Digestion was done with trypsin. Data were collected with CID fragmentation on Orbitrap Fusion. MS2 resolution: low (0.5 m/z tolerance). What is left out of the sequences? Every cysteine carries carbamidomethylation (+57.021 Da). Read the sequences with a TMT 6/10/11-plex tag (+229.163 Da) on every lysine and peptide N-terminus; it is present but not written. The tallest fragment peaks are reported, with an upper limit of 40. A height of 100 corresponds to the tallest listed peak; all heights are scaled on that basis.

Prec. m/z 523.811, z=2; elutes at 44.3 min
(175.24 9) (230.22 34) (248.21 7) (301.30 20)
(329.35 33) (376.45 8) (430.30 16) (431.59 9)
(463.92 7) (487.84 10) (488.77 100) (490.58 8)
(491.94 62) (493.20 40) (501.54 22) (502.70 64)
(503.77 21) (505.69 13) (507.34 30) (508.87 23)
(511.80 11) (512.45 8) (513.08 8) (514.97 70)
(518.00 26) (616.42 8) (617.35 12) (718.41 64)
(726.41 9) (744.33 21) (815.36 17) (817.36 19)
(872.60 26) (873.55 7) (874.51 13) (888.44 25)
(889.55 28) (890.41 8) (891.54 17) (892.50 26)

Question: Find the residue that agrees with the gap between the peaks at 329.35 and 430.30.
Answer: Between the peaks lies a gap of 100.95, matching threonine (T), for which the residue mass is 101.05.

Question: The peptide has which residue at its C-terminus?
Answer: Arginine (R).

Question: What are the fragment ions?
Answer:
175.24	y1
301.30	a1
329.35	b1
430.30	b2
501.54	a3
514.97	parent-H2O 2+
616.42	b4
617.35	y6
718.41	y7
726.41	b5-H2O
744.33	b5
815.36	b6
872.60	b7
873.55	b7 isotope

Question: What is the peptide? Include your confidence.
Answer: VTVSQAGR (very high, 99%)

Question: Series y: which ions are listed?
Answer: y1, y6 and y7.

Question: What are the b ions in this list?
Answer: b1, b2, b4, b5, b6 and b7.

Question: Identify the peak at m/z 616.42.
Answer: For m/z 616.42, the assignment is b4: the first 4 residues (VTVS), charge 1+.